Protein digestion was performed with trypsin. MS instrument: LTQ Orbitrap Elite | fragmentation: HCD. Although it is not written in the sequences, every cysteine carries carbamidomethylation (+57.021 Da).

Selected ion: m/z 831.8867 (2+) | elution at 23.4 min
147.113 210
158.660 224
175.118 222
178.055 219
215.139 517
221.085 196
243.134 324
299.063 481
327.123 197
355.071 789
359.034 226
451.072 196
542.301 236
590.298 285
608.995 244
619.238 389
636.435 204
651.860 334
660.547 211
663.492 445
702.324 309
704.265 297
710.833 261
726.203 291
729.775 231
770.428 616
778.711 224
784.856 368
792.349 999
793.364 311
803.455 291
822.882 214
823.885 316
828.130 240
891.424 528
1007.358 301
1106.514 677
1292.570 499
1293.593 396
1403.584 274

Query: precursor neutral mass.
Evaluating 2 × (m/z − 1.00728) gives 1661.759 Da.

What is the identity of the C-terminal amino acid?
Lysine [K].

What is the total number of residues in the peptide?
14 residues.

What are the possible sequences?
IEQGESQVSDWQEK
ID confidence: confident

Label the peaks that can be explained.
147.113 is y1; 590.298 is y4; 792.349 is y6; 891.424 is y7; 1106.514 is y9; 1292.570 is y11; 710.833 is y12 2+; 243.134 is b2; 1403.584 is y12-NH3; 215.139 is a2; 822.882 is precursor-H2O 2+

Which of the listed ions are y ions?
y1, y4, y6, y7, y9, y11 and y12.